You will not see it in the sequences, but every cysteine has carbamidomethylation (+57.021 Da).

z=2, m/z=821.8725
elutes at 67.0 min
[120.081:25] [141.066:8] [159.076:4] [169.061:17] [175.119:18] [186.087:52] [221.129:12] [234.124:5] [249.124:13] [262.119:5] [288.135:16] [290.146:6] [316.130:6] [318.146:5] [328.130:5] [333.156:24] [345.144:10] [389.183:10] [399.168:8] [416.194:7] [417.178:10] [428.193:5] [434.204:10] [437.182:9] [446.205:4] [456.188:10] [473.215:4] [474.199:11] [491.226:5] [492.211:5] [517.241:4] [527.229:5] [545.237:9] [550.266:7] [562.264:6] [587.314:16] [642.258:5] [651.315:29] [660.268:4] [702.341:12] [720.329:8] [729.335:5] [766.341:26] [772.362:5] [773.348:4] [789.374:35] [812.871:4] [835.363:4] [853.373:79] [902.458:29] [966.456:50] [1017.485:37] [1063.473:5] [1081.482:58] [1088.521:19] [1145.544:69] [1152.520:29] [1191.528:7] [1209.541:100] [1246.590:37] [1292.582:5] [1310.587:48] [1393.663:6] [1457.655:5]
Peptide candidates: {"ANFTGADLSDTLM[Oxidation]DR": "firm"}
Modifications: oxidation on M13; Calculated monoisotopic mass: 1641.7305 Da; Mass error: -0.0 ppm; Intensity explained: 92%; Neutral mass: 1641.730 Da; Order not shown by the fragments: A1-N2
Annotated peaks: 120.081 is imm F | 141.066 is internal TG-H2O | 159.076 is internal TG | 169.061 is b(2)-NH3 | 175.119 is y(1) | 186.087 is b(2) | 221.129 is internal FT-CO | 234.124 is internal NF-CO | 249.124 is internal FT | 262.119 is internal NF | 290.146 is y(2) | 316.130 is b(3)-NH3 | 333.156 is b(3) | 416.194 is b(4)-H2O | 417.178 is b(4)-NH3 | 434.204 is b(4) | 437.182 is y(3) | 473.215 is b(5)-H2O | 474.199 is b(5)-NH3 | 491.226 is b(5) | 545.237 is b(6)-NH3 | 550.266 is y(4) | 562.264 is b(6) | 587.314 is y(5)-CH4SO | 651.315 is y(5) | 660.268 is b(7)-NH3 | 702.341 is y(6)-CH4SO | 720.329 is y(13)-H2O^2+ | 729.335 is y(13)^2+ | 766.341 is y(6) | 772.362 is b(8)-H2O | 773.348 is b(8)-NH3 | 789.374 is y(7)-CH4SO | 812.871 is parent-H2O^2+ | 835.363 is y(7)-H2O | 853.373 is y(7) | 902.458 is y(8)-CH4SO | 966.456 is y(8) | 1017.485 is y(9)-CH4SO | 1063.473 is y(9)-H2O | 1081.482 is y(9) | 1088.521 is y(10)-CH4SO | 1145.544 is y(11)-CH4SO | 1152.520 is y(10) | 1191.528 is y(11)-H2O | 1209.541 is y(11) | 1246.590 is y(12)-CH4SO | 1292.582 is y(12)-H2O | 1310.587 is y(12) | 1393.663 is y(13)-CH4SO | 1457.655 is y(13)

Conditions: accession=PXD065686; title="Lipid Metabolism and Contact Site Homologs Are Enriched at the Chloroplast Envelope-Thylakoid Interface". The analysed material came from Lathyrus oleraceus. Digestion protease: trypsin. The instrument in this experiment was Orbitrap Eclipse.